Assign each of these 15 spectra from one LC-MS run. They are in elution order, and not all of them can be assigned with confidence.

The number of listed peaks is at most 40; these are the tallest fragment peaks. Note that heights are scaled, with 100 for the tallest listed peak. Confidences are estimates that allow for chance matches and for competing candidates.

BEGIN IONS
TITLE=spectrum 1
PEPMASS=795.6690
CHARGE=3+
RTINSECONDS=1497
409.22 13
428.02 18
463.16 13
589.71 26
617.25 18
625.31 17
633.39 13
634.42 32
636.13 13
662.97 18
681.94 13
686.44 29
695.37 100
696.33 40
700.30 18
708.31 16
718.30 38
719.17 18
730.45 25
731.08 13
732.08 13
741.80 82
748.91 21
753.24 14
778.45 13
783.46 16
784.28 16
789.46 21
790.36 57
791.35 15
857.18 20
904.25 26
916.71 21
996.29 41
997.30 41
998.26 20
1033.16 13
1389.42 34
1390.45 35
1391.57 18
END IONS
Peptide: C(cam)QHQAQTAAPDGSEN(deam)GDHAFSR - 95%
Modifications: carbamidomethylation on C1 and deamidation on N15; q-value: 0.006; Measured neutral mass: 2383.985 Da
Peak identities: 409.22 y3, 617.25 y5, 904.25 y8, 589.71 y11^2+, 1389.42 y13, 695.37 y13^2+, 731.08 y14^2+, 916.71 y18^2+, 753.24 b6, 996.29 b9, 633.39 b12^2+, 741.80 b14^2+, 636.13 b18^3+, 463.16 y4-NH3 or b8^2+, 1390.45 y13 isotope

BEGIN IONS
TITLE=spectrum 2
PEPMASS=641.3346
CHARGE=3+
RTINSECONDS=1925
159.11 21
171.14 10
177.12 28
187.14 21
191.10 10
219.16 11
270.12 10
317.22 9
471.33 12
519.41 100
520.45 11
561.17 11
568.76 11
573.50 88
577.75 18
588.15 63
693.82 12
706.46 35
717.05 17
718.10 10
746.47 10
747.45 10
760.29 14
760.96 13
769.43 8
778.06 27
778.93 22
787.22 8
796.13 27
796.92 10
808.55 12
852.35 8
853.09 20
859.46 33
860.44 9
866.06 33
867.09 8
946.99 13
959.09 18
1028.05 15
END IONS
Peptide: AFLASPEHVNRPIN(deam)GNGK - 25%; alternatively AFLASPEHVNRPINGN(deam)GK - 15%; alternatively AFLASPEHVN(deam)RPINGNGK - 10%
Positional isomers that this scan does not fully resolve.
Measured neutral mass: 1920.982 Da
Peak identities (top candidate): 760.29 y14^2+, 796.13 y15^2+, 852.35 y16^2+, 568.76 y16^3+, 219.16 b2, 187.14 y2-NH3, 191.10 a2, 717.05 y13^2+ or b13^2+

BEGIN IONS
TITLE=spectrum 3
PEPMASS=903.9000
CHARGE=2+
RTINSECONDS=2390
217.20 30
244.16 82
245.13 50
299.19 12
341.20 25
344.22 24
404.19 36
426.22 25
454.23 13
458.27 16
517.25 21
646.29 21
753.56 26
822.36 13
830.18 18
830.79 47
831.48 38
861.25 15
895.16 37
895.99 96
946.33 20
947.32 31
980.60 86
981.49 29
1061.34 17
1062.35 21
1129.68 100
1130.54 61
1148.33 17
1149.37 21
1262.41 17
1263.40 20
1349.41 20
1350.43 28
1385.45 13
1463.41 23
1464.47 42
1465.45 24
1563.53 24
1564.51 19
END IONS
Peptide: FPVNSNSN(deam)GENELC(cam)PK - 80%; alternatively FPVNSNSNGEN(deam)ELC(cam)PK - 15%
Positional isomers that this scan does not fully resolve.
Measured neutral mass: 1805.785 Da
Peak identities (top candidate): 244.16 y2, 404.19 y3, 517.25 y4, 646.29 y5, 946.33 y8, 1061.34 y9, 1148.33 y10, 1262.41 y11, 1349.41 y12, 830.79 y15^2+, 344.22 b3, 458.27 b4, 861.25 b8, 1563.53 b14, 217.20 a2, 895.16 prec-H2O^2+, 1564.51 b14 isotope

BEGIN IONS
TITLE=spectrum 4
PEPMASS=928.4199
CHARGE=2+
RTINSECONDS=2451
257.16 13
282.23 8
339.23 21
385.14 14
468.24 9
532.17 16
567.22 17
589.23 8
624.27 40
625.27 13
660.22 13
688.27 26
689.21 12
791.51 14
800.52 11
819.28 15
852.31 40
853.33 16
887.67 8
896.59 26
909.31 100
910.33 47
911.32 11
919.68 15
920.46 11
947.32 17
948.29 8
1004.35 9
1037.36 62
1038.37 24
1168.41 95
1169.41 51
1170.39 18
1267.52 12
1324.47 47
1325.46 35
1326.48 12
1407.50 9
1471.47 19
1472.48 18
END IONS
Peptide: AGGAQM(ox)GVMQGPMGPMGPR(+10) - 99%
Modifications: oxidation on M6 and a heavy SILAC label on R19; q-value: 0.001; Measured neutral mass: 1854.825 Da
Peak identities: 282.23 y2, 339.23 y3, 567.22 y5, 624.27 y6, 852.31 y8, 909.31 y9, 1037.36 y10, 1168.41 y11, 1267.52 y12, 1324.47 y13, 1471.47 y14, 800.52 y15^2+, 257.16 b4, 385.14 b5, 532.17 b6, 589.23 b7, 688.27 b8, 819.28 b9, 947.32 b10, 1004.35 b11, 660.22 a8, 919.68 prec-H2O^2+, 625.27 y6 isotope, 689.21 b8 isotope, 853.33 y8 isotope, 910.33 y9 isotope, 948.29 b10 isotope, 1038.37 y10 isotope, 1169.41 y11 isotope, 1325.46 y13 isotope, 1472.48 y14 isotope

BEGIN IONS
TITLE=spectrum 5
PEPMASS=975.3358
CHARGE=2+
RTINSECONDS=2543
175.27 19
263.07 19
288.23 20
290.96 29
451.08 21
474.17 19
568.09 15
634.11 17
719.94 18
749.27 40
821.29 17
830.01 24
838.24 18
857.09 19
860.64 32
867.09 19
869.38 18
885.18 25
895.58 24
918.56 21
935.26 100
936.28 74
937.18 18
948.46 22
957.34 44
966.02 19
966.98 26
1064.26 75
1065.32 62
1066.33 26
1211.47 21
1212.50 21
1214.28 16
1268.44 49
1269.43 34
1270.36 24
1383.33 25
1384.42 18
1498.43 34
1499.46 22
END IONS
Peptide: C(cam)EC(cam)DDGFEGEDC(cam)GELR isolated at M+2 - 90%
Modifications: carbamidomethylation on C1, carbamidomethylation on C3 and carbamidomethylation on C12; Measured neutral mass: 1948.657 Da (M+2 peak)
Peak identities: 175.27 y1, 288.23 y2, 474.17 y4, 634.11 y5, 749.27 y6, 935.26 y8, 1064.26 y9, 1211.47 y10, 1268.44 y11, 1383.33 y12, 1498.43 y13, 830.01 y14^2+, 885.18 y15-H2O^2+, 936.28 y8 isotope, 1065.32 y9 isotope, 1269.43 y11 isotope, 1384.42 y12 isotope, 1499.46 y13 isotope

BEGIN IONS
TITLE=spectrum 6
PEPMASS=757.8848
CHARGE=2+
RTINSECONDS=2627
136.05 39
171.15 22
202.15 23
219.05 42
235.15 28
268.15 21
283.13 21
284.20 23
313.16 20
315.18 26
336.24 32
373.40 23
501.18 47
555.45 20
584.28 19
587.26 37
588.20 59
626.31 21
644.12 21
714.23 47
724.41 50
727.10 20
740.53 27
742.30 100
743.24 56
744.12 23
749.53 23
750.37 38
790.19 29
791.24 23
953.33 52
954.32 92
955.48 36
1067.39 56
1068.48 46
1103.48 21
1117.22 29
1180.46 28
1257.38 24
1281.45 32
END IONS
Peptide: YATLIYTNYEAGK(+8) - 60%
Measured neutral mass: 1513.755 Da
Peak identities: 283.13 y3, 790.19 y7, 953.33 y8, 235.15 b2, 336.24 b3, 1103.48 b9

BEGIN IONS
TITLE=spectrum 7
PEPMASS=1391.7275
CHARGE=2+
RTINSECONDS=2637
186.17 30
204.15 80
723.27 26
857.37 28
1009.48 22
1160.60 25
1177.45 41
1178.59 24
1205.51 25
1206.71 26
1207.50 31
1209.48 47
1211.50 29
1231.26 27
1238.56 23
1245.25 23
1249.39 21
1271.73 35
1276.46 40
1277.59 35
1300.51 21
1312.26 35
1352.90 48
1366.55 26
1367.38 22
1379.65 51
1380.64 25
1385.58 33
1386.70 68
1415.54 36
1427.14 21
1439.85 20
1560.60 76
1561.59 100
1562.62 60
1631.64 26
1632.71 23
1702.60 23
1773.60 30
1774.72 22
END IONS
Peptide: LASVPSGGAVAVAAAPGSAAPAAGSAPAAAEEK(+8) - 85%
Modifications: a heavy SILAC label on K33; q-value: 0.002; Measured neutral mass: 2781.440 Da
Peak identities: 723.27 y7, 1177.45 y13, 1560.60 y18, 1631.64 y19, 1702.60 y20, 1773.60 y21, 1206.71 y29^2+, 1205.51 b15-NH3, 1009.48 b12 or y11, 1178.59 y13 isotope, 1632.71 y19 isotope, 1774.72 y21 isotope

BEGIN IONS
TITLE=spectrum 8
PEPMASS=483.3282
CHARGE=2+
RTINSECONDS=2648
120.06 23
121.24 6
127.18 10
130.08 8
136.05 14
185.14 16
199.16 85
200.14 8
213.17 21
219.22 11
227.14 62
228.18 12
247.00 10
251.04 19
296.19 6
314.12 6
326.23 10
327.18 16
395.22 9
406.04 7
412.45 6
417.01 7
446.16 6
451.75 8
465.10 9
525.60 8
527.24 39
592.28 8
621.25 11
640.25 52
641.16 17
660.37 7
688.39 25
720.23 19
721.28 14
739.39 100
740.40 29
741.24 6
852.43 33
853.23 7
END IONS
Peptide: LLVITVATK(+8) - 60%; alternatively LLVLTVATK(+8) - 35%
Leucine and isoleucine cannot be told apart here.
Measured neutral mass: 964.642 Da
Peak identities (top candidate): 327.18 y3, 527.24 y5, 640.25 y6, 739.39 y7, 852.43 y8, 227.14 b2, 326.23 b3, 199.16 a2, 641.16 y6 isotope, 740.40 y7 isotope, 853.23 y8 isotope

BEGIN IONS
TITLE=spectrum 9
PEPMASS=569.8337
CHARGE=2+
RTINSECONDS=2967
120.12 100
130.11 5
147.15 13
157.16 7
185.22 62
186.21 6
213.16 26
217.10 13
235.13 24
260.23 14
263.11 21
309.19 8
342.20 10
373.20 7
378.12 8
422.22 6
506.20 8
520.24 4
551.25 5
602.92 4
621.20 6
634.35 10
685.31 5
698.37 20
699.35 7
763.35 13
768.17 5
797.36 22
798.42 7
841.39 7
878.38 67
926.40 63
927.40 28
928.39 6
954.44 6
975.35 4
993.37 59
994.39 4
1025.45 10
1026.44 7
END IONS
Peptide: IVEVFEIGPK(+8) - 99%
Modifications: a heavy SILAC label on K10; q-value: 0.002; Measured neutral mass: 1137.653 Da
Peak identities: 309.19 y3, 422.22 y4, 551.25 y5, 698.37 y6, 797.36 y7, 926.40 y8, 1025.45 y9, 213.16 b2, 342.20 b3, 235.13 y2-NH3, 185.22 a2, 120.12 imm F, 798.42 y7 isotope, 927.40 y8 isotope, 1026.44 y9 isotope

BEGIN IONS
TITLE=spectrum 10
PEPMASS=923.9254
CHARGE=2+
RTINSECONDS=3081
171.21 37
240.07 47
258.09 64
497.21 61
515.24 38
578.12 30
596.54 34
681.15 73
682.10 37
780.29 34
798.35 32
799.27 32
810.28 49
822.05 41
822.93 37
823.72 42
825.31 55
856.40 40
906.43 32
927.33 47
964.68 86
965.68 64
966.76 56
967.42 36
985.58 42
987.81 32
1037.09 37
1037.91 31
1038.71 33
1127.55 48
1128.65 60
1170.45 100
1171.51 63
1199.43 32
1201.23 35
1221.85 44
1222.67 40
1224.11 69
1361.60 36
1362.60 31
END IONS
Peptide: SC(cam)VC(cam)AVGWAGNGILC(cam)GR(+10) - 80%
Measured neutral mass: 1845.836 Da
Peak identities: 515.24 y4, 799.27 y7, 856.40 y8, 927.33 y9, 1170.45 y11, 578.12 b5, 497.21 y4-H2O, 1171.51 y11 isotope

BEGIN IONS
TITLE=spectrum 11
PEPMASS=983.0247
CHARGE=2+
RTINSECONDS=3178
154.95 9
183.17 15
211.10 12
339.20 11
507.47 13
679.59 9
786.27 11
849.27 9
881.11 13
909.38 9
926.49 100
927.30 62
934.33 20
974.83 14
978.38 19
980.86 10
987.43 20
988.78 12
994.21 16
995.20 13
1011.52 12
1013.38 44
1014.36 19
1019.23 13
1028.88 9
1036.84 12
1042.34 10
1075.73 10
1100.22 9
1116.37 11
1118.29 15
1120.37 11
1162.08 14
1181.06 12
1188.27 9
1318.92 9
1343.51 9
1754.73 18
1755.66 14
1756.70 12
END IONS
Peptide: IPPVNTNLENLYLQGNR(+10) - 70%
Measured neutral mass: 1964.035 Da
Peak identities: 987.43 y8, 1116.37 y9, 1343.51 y11, 1754.73 y15, 926.49 y16^2+, 211.10 b2, 849.27 b8, 978.38 b9, 339.20 y3-NH3, 183.17 a2, 1755.66 y15 isotope

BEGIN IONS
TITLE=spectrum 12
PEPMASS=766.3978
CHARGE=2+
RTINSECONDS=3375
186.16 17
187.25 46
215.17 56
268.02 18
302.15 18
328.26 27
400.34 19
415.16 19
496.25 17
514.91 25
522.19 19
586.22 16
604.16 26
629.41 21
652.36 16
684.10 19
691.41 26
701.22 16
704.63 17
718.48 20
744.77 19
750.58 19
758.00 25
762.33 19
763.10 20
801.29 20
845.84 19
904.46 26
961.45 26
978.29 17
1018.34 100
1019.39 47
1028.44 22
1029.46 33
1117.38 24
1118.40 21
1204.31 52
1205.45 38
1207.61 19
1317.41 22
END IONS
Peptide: TLLSVGGWNFGSQR(+10) - 99%
Modifications: a heavy SILAC label on R14; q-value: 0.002; Measured neutral mass: 1530.781 Da
Peak identities: 400.34 y3, 604.16 y5, 718.48 y6, 904.46 y7, 961.45 y8, 1018.34 y9, 1117.38 y10, 1204.31 y11, 1317.41 y12, 215.17 b2, 328.26 b3, 415.16 b4, 586.22 y5-H2O, 701.22 y6-NH3, 496.25 b5-H2O, 187.25 a2, 1019.39 y9 isotope, 1205.45 y11 isotope

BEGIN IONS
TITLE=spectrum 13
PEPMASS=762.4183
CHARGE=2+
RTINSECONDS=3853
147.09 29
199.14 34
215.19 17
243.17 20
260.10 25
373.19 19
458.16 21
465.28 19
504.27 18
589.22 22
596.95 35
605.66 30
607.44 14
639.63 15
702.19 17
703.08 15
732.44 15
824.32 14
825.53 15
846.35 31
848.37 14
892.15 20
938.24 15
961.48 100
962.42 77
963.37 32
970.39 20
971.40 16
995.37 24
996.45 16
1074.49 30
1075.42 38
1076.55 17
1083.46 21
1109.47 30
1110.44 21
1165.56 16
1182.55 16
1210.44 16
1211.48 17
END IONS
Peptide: EIVVLETLEDIDK(+8) - 50%
Measured neutral mass: 1522.822 Da
Peak identities: 970.39 y8, 1083.46 y9, 1182.55 y10, 243.17 b2, 824.32 y7-NH3, 1165.56 y10-NH3, 215.19 a2

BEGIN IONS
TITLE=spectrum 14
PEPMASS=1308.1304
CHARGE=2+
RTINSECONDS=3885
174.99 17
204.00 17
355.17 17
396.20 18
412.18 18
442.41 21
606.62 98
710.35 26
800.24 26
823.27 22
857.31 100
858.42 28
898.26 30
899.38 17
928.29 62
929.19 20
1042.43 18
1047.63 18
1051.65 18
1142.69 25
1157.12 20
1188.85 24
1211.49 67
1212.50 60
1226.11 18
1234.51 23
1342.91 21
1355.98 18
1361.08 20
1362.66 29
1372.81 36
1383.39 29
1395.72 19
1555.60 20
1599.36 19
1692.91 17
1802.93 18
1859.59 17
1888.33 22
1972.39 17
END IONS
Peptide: LSEAEILENQDLFLTSEATDYGR isolated at M+1 - 25%
Measured neutral mass: 2614.246 Da (M+1 peak)
Peak identities: 174.99 y1, 898.26 y8, 1372.81 y12, 899.38 y8 isotope

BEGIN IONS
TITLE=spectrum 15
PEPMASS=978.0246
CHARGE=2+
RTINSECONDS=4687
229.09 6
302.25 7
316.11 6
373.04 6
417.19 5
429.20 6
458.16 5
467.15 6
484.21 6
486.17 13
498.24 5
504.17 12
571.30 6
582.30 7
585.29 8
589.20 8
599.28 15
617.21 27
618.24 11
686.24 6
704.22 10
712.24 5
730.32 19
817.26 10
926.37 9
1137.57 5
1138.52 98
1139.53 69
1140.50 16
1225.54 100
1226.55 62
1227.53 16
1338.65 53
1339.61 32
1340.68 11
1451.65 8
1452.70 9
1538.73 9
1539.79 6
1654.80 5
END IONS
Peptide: GMIDSLLSPDLLDSVLTR(+10) - 99%
Modifications: a heavy SILAC label on R18; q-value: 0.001; Measured neutral mass: 1954.035 Da
Peak identities: 498.24 y4, 585.29 y5, 926.37 y8, 1138.52 y10, 1225.54 y11, 1338.65 y12, 1451.65 y13, 1538.73 y14, 302.25 b3, 417.19 b4, 504.17 b5, 617.21 b6, 730.32 b7, 817.26 b8, 486.17 b5-H2O, 599.28 b6-H2O, 712.24 b7-H2O, 589.20 a6, 618.24 b6 isotope, 1139.53 y10 isotope, 1226.55 y11 isotope, 1339.61 y12 isotope, 1452.70 y13 isotope, 1539.79 y14 isotope

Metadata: Source organism: Sus scrofa domesticus. Explants homogenized in Tris with inhibitors, reduced with DTT, alkylated with iodoacetamide, GuHCl resuspension, trypsin digestion, C18 SPE; nanoLC on 50 cm EASY-Spray C18, 60 min gradient, Orbitrap Fusion Lumos DDA with CID ion-trap MS2. Sample conditions: material: articular cartilage explant; medium: SILAC DMEM with 10% dialyzed FBS, heavy arginine and lysine. The proteins underwent trypsin digestion. MS/MS on Orbitrap Fusion Lumos, fragmentation by HCD. Fragment masses are of low resolution, good to about 0.5 m/z.